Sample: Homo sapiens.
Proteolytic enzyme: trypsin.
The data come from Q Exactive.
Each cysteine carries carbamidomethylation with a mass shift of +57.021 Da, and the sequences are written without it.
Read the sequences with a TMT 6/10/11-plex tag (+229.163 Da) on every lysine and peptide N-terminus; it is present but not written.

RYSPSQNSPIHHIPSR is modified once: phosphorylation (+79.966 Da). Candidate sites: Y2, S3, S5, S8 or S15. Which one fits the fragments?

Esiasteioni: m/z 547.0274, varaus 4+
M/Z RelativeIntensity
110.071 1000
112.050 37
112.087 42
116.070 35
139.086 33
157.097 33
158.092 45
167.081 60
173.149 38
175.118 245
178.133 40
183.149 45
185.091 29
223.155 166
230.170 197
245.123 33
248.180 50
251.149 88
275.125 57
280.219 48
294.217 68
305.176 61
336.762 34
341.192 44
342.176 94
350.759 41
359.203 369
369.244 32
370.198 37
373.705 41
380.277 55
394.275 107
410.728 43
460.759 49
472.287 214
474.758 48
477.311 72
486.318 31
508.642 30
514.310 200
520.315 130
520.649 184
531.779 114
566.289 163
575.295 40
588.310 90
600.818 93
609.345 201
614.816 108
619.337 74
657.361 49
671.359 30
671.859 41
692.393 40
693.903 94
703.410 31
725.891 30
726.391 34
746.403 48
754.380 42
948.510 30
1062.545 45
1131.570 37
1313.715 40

Putting the modification on S8 matches b6++ at 474.758, b7++ at 531.779 and b7+ at 1062.545; putting it on S5 does not. Supporting ion data: b6++ at 474.758, b7++ at 531.779 and b7+ at 1062.545. Fit: S8, not S3. b6++ at 474.758, b7++ at 531.779 and b7+ at 1062.545 can be explained by S8 but not by Y2. S8 is the site: RYSPSQNS(ph)PIHHIPSR.

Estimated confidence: confident
Peak annotations: 110.071 is immonium H | 112.087 is immonium R-NH3 | 157.097 is int. SP-CO | 158.092 is y1-NH3+ | 167.081 is int. SP-H2O | 175.118 is y1+ | 185.091 is int. SP | 223.155 is int. IH-CO | 230.170 is intact tag | 245.123 is y2-NH3+ | 251.149 is int. IH | 275.125 is int. HH | 305.176 is y5++ | 341.192 is y3-H2O+ | 342.176 is y3-NH3+ | 359.203 is y3+ | 373.705 is y6++ | 410.728 is b5++ | 472.287 is y4+ | 474.758 is b6++ | 531.779 is b7++ | 566.289 is b8-H3PO4++ | 609.345 is y5+ | 614.816 is b9-H3PO4++ | 619.337 is b3-NH3+ | 671.359 is b10-H3PO4++ | 671.859 is b10-H3PO4++ 13C | 746.403 is y6+ | 948.510 is b6+ | 1062.545 is b7+ | 1131.570 is b8-H3PO4+